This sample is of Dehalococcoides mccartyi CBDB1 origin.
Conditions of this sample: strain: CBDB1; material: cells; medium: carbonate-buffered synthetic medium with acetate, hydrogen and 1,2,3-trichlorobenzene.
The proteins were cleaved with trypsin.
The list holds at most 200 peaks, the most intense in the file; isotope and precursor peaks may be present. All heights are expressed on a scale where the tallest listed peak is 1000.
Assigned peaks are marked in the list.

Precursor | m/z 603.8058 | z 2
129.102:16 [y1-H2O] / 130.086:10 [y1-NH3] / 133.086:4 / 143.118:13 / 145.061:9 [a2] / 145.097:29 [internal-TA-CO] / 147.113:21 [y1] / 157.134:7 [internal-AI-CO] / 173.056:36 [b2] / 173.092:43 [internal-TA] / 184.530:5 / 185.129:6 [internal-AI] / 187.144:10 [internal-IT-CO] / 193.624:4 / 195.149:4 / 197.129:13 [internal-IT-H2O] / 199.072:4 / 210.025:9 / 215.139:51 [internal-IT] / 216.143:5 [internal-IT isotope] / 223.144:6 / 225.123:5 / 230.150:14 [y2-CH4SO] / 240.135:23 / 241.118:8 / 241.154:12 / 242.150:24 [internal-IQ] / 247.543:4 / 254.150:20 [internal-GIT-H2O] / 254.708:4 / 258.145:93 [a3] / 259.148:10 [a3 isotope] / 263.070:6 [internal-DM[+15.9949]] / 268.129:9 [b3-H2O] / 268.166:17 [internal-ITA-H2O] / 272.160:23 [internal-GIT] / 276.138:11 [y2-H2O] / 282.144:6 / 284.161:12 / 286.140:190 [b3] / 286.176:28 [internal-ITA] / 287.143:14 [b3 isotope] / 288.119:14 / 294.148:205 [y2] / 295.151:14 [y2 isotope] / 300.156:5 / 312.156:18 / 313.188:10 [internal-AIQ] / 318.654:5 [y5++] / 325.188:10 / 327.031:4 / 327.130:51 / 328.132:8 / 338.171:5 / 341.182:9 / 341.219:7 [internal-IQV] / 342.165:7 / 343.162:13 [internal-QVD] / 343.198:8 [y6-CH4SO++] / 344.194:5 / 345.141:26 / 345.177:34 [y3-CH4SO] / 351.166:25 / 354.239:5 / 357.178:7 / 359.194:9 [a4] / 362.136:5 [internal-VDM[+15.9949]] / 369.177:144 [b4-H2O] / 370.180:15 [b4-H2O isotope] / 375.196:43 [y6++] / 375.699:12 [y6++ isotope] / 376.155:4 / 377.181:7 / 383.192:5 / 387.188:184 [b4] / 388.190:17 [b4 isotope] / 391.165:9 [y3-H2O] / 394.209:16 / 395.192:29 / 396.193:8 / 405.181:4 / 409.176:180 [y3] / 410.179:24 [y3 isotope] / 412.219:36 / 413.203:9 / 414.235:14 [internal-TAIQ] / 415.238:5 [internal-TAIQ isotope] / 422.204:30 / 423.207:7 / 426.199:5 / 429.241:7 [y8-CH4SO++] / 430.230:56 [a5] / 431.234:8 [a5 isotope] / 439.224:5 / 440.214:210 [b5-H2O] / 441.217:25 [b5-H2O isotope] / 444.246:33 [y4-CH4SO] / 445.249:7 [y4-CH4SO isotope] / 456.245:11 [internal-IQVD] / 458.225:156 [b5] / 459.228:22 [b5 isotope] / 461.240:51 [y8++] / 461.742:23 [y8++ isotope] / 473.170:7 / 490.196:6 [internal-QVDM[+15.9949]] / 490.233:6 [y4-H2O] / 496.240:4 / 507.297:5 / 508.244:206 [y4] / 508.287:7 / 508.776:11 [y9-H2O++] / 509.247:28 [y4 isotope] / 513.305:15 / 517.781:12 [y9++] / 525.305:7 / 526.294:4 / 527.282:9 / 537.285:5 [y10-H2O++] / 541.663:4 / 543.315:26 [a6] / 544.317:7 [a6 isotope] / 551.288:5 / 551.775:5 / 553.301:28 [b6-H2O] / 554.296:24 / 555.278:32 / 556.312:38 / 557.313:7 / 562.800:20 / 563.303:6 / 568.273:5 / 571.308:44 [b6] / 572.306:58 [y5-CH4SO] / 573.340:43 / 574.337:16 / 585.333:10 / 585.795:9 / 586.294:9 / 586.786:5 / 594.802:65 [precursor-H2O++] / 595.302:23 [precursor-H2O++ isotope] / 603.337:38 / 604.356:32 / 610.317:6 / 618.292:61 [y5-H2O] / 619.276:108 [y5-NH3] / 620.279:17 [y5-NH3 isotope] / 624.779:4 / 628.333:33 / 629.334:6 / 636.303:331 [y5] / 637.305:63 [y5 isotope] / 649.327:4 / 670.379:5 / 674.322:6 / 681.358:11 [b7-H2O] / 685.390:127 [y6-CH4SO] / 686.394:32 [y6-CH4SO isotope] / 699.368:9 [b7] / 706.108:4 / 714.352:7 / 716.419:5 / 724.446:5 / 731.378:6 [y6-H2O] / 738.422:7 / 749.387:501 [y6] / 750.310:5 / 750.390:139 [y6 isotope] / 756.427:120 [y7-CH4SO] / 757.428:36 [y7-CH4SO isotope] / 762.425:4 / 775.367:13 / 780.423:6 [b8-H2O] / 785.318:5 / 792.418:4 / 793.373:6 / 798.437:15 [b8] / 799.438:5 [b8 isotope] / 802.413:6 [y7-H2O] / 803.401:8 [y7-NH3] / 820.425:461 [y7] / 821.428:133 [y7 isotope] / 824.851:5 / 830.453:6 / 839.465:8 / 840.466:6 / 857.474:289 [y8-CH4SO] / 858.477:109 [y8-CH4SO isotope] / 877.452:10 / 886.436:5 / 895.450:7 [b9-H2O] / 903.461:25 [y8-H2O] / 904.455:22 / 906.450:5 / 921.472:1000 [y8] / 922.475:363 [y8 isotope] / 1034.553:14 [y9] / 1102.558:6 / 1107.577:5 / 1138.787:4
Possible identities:
* DGITAIQVDM[+15.9949]K, 99%
Modifications: oxidation on M10
Chemical formula: C50H87N13O19S
Calculated mass: 1205.5962 Da
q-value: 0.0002
Species: Dehalococcoides mccartyi
Neutral mass: 1205.597 Da
Order not fixed by the main ion series: D1-G2